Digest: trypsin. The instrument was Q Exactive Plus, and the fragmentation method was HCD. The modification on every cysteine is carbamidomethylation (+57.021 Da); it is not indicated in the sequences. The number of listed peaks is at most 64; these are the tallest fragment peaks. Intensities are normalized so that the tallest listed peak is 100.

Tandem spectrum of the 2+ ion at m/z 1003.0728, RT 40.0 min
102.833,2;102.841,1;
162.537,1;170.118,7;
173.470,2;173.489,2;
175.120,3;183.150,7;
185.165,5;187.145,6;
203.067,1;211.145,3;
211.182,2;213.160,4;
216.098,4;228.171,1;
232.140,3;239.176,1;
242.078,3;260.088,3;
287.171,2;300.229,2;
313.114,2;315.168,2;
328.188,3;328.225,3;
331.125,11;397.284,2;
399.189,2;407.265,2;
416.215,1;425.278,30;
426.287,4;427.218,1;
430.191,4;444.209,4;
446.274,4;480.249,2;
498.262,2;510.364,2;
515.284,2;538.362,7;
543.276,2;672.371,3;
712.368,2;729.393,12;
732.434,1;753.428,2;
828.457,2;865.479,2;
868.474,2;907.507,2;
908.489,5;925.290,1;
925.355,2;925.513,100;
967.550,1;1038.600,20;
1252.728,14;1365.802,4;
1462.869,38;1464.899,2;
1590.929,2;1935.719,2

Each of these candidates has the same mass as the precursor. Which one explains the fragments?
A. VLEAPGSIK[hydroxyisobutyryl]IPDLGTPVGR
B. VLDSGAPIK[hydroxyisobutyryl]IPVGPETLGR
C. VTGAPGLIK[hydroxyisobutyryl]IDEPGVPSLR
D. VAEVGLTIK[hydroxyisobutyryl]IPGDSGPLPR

B, i.e. VLDSGAPIK[hydroxyisobutyryl]IPVGPETLGR. Ion types: b and y; matched: 3 for A, 16 for B, 1 for C and 1 for D.

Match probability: 90%
Marked peaks: y1+ 175.120, internal PI-CO 183.150, a2+ 185.165, internal DS 203.067, internal PI 211.145, b2+ 213.160, internal SGA 216.098, y2+ 232.140, internal DSG-H2O 242.078, internal DSG 260.088, internal IK[hydroxyisobutyryl]-CO 300.229, b3+ 328.188, internal IK[hydroxyisobutyryl] 328.225, internal DSGA 331.125, internal PIK[hydroxyisobutyryl] 425.278, y4+ 446.274, internal PVGPE 480.249, a6+ 515.284, internal PIK[hydroxyisobutyryl]I 538.362, b6+ 543.276, y6+ 672.371, y7-NH3+ 712.368, y7+ 729.393, y8+ 828.457, y9-H2O+ 907.507, y9-NH3+ 908.489, y9+ 925.513, b9+ 967.550, y10+ 1038.600, y11+ 1252.728, y12+ 1365.802, y13+ 1462.869, y15+ 1590.929